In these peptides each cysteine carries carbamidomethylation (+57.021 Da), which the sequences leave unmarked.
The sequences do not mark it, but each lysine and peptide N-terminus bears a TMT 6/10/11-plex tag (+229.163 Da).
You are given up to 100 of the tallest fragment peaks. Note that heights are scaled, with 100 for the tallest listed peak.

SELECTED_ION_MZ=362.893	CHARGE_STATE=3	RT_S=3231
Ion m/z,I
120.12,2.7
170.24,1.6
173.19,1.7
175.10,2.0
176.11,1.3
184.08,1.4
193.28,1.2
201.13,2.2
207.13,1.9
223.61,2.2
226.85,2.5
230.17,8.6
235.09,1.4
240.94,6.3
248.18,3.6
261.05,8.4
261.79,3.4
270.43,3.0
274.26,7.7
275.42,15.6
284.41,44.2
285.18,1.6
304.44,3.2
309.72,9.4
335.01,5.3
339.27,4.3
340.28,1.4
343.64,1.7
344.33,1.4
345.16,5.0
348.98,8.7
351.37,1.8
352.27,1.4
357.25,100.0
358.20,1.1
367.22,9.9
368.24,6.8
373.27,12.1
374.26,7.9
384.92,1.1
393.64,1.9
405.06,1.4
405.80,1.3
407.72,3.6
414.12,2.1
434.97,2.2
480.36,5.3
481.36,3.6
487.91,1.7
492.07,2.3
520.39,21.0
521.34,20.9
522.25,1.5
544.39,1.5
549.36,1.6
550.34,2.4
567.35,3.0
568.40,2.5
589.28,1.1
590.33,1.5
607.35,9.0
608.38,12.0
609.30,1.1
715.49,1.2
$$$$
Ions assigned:
- 120.12: immonium F
- 261.05: y4++
- 274.26: y2
- 275.42: b3-H2O++
- 284.41: b3++
- 304.44: y5++
- 339.27: a1
- 348.98: b4-H2O++
- 357.25: precursor-H2O+++
- 367.22: b1
- 373.27: y3
- 480.36: b2
- 520.39: y4
- 567.35: b3
- 607.35: y5
Putative IDs:
1) HLSFVVR	very high
Elemental formula: C48[13C]4H84N13[15N]O11
Calculated mass: 1085.6549 Da
Share of listed intensity explained: 62%
Taxon: Homo sapiens
Neutral mass: 1085.657 Da

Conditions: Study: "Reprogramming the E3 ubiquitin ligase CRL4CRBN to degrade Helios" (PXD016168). The sample comes from Homo sapiens. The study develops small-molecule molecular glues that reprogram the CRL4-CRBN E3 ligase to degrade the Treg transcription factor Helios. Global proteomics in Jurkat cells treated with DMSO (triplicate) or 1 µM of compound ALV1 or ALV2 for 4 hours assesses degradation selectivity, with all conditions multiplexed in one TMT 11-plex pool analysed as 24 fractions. Conditions of this sample: run type: fraction series; strain: Jurkat; material: cells; health: T-cell acute lymphoblastic leukemia cell line; time: 4 hours; tmt channels: vehicle (DMSO) x3, ALV1 1 µM, ALV2 1 µM; fraction: 7. Peptides were generated by digestion with trypsin. The mass spectrometer used was Orbitrap Fusion Lumos, with CID as the fragmentation method. Fragment masses are of low resolution, good to about 0.5 m/z.